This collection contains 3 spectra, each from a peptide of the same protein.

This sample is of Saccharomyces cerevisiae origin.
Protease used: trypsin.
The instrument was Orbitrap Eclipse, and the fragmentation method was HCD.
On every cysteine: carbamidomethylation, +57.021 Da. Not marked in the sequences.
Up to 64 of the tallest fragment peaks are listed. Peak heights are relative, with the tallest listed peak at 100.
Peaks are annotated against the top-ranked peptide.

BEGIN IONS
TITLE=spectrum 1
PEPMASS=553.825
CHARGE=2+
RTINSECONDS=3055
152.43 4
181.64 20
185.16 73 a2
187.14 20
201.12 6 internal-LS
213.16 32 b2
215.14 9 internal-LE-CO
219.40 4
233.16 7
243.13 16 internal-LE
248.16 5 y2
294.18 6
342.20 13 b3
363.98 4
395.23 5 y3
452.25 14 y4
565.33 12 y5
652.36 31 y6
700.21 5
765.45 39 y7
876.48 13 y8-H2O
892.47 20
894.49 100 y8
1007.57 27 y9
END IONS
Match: VLELSLGFTK
ID confidence: almost certain
Other possibilities: none in contention

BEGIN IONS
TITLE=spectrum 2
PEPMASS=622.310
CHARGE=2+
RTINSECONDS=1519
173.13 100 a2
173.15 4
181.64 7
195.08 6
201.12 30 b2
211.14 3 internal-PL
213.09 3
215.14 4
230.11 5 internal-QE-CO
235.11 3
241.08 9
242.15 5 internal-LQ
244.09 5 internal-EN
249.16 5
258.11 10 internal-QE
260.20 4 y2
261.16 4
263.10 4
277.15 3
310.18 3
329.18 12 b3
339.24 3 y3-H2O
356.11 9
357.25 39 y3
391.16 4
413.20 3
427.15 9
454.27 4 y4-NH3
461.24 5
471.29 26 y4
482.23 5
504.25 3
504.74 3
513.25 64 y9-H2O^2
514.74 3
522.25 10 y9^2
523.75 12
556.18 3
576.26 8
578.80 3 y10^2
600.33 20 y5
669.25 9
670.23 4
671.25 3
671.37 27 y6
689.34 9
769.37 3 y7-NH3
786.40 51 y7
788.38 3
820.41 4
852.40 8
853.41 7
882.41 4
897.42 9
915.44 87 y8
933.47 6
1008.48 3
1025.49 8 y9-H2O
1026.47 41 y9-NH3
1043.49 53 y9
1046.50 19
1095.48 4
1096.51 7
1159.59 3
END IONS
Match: SLQEDAENPLK
ID confidence: almost certain
Other possibilities: none in contention

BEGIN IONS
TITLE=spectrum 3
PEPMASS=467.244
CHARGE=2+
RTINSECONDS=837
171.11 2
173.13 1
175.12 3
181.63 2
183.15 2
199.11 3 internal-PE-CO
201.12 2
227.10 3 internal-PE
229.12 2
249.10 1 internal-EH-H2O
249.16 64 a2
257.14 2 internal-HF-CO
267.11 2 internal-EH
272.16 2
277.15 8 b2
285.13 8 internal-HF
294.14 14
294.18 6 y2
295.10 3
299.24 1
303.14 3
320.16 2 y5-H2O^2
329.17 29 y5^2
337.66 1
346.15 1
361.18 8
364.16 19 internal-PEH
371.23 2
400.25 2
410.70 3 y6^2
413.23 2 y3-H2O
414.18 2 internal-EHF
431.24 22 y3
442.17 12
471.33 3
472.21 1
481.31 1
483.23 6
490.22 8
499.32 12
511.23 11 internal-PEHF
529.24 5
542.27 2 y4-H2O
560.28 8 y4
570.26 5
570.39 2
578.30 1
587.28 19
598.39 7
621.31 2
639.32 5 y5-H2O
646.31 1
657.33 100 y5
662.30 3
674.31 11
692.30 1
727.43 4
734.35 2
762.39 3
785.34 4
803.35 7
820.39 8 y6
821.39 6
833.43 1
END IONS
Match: LYPEHFK
ID confidence: almost certain
Other possibilities: none in contention

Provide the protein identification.
Protein MON2 (MON2, P48563).